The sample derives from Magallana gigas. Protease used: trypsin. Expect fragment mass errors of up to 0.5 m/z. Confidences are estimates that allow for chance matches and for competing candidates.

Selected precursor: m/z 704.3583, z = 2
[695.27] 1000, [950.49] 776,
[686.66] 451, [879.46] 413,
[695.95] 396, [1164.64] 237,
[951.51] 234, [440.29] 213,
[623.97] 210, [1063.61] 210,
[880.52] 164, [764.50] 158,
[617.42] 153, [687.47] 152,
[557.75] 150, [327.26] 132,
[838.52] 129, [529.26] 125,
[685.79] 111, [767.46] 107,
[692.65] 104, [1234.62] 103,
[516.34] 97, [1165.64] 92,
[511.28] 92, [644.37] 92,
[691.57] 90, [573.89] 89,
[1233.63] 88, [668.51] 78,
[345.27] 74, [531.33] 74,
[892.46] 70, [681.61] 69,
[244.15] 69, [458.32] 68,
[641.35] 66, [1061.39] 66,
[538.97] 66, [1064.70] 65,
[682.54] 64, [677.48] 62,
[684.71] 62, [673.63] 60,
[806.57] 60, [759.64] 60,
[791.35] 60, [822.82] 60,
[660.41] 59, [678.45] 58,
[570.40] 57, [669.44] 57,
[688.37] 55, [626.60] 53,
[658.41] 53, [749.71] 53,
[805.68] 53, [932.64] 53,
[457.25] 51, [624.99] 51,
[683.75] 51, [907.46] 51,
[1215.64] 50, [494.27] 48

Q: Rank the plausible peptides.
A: DQTLADFTDLIR (almost certain, 99%)

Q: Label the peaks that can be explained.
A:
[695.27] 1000 prec-H2O 2+, [950.49] 776 y8,
[686.66] 451 ?, [879.46] 413 y7,
[695.95] 396 ?, [1164.64] 237 y10,
[951.51] 234 y8 isotope, [440.29] 213 b4-H2O or y7 2+,
[623.97] 210 ?, [1063.61] 210 y9,
[880.52] 164 y7 isotope, [764.50] 158 y6,
[617.42] 153 y5, [687.47] 152 ?,
[557.75] 150 ?, [327.26] 132 b3-H2O,
[838.52] 129 ?, [529.26] 125 b5,
[685.79] 111 ?, [767.46] 107 ?,
[692.65] 104 ?, [1234.62] 103 ?,
[516.34] 97 y4, [1165.64] 92 y10 isotope,
[511.28] 92 b5-H2O, [644.37] 92 b6,
[691.57] 90 ?, [573.89] 89 y10-H2O 2+,
[1233.63] 88 b11, [668.51] 78 ?,
[345.27] 74 b3, [531.33] 74 ?,
[892.46] 70 b8, [681.61] 69 ?,
[244.15] 69 b2, [458.32] 68 b4,
[641.35] 66 ?, [1061.39] 66 ?,
[538.97] 66 ?, [1064.70] 65 y9 isotope,
[682.54] 64 ?, [677.48] 62 ?,
[684.71] 62 ?, [673.63] 60 ?,
[806.57] 60 ?, [759.64] 60 ?,
[791.35] 60 b7, [822.82] 60 ?,
[660.41] 59 ?, [678.45] 58 ?,
[570.40] 57 ?, [669.44] 57 ?,
[688.37] 55 ?, [626.60] 53 ?,
[658.41] 53 ?, [749.71] 53 ?,
[805.68] 53 ?, [932.64] 53 y8-H2O,
[457.25] 51 ?, [624.99] 51 ?,
[683.75] 51 ?, [907.46] 51 ?,
[1215.64] 50 b11-H2O, [494.27] 48 ?